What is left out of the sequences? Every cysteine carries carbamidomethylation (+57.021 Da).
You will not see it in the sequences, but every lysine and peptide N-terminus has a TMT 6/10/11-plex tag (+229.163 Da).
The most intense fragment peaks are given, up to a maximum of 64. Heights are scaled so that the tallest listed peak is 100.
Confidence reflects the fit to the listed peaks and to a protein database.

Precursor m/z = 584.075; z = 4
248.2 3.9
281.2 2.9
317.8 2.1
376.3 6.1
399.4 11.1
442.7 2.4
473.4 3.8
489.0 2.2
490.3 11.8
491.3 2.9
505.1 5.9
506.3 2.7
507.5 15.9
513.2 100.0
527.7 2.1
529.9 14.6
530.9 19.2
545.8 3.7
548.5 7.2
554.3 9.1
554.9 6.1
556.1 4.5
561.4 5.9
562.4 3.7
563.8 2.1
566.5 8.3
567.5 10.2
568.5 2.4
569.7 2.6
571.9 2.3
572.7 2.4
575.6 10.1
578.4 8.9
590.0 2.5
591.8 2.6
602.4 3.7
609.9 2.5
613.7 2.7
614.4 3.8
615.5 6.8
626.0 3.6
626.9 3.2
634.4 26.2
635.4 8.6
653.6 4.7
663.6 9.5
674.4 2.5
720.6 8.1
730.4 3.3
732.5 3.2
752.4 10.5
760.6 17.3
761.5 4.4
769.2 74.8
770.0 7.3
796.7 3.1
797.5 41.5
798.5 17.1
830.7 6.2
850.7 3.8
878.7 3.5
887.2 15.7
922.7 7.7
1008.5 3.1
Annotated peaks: 376.3 is y1 +K, 490.3 is y2 +N, 561.4 is y3 +A, 674.4 is y4 +L, 554.3 is y9²⁺, 590.0 is y10²⁺ +A, 663.6 is y11²⁺ +F, 720.6 is y12²⁺ +N, 769.2 is y13²⁺ +P, 513.2 is y13³⁺, 850.7 is y14²⁺ +Y, 567.5 is y14³⁺, 634.4 is b3 +LYQ, 797.5 is b4 +Y, 399.4 is b4²⁺, 1008.5 is b6 +PN, 578.4 is b7²⁺ +F, 887.2 is b14²⁺, 922.7 is b15²⁺ +A, 491.3 is y2 13C, 635.4 is b3 13C
Best match: LYQYPNFAGPHAALANK (99%)
Modifications: only the fixed ones
Elemental formula: C104[13C]8H167N25[15N]2O27
Theoretical neutral mass: 2332.2734 Da
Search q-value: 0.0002
Source protein: Eukaryotic translation initiation factor 2A (EIF2A, Q9BY44)
Protein's organism: Homo sapiens
Neutral mass: 2332.271 Da
Order not shown by the fragments: L1-Q3, G9-A13

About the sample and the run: In terms of species, the sample is from Homo sapiens. The sample: fraction: 2. Enzymatic digestion was performed using trypsin. Setup: Orbitrap Fusion Lumos, CID. Low-resolution MS/MS; allow 0.5 m/z on fragment masses.